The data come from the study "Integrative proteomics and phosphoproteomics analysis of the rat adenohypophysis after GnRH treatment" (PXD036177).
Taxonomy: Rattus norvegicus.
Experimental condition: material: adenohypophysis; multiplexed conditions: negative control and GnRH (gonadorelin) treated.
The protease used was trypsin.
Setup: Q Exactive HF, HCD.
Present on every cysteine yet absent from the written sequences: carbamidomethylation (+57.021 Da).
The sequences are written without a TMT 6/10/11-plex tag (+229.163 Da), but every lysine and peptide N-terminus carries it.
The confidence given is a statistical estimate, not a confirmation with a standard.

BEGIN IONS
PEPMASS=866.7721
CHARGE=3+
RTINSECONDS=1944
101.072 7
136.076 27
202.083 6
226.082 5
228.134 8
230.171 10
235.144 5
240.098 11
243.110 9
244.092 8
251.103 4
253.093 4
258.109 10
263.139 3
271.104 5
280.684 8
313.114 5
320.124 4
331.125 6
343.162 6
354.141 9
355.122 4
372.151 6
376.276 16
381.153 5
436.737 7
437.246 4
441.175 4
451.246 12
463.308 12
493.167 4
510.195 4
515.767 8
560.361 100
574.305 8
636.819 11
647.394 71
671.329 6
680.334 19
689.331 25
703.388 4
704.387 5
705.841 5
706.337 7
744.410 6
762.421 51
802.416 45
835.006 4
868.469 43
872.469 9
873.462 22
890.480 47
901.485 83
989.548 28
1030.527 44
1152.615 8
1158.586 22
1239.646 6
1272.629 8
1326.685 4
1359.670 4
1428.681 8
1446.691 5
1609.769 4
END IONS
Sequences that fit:
1. TQDDLVEQNSSYVQDSPSK (prob. 0.99)
Molecular formula: C104[13C]8H178N26[15N]2O42; Theoretical neutral mass: 2597.2863 Da; Error: +3.2 ppm; Share of listed intensity explained: 83%; Cleavages seen: 16 of 18; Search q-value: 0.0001; Protein match: mRNA cap guanine-N(7) methyltransferase (Rnmt, Q5U2U7); Residues: 43-61; Taxon: Rattus norvegicus; Measured neutral mass: 2597.294 Da; Residues whose order the peaks leave open: T1-D3
Peak identities: 101.07 (imm(Q)), 136.08 (imm(Y)), 202.08 (internal-NS), 228.13 (internal-VQ), 230.17 (whole tag), 235.14 (internal-YV-CO), 240.10 (internal-EQ-H2O), 243.11 (internal-QN), 244.09 (internal-QD), 251.10 (internal-SY), 258.11 (internal-EQ), 263.14 (internal-YV), 280.68 (y3++), 313.11 (internal-QDS-H2O), 331.13 (internal-QDS), 343.16 (internal-VQD), 354.14 (internal-EQN-H2O), 372.15 (internal-EQN), 376.28 (y1), 436.74 (y6-H2O++), 463.31 (y2), 560.36 (y3), 574.31 (b3), 647.39 (y4), 689.33 (b4), 744.41 (y5-H2O), 762.42 (y5), 802.42 (b5), 872.47 (y6-H2O), 873.46 (y6-NH3), 890.48 (y6), 901.49 (b6), 989.55 (y7), 1030.53 (b7), 1152.62 (y8), 1158.59 (b8), 1239.65 (y9), 1272.63 (b9), 1326.69 (y10), 1359.67 (b10), 1428.68 (b11-H2O), 1446.69 (b11), 1609.77 (b12)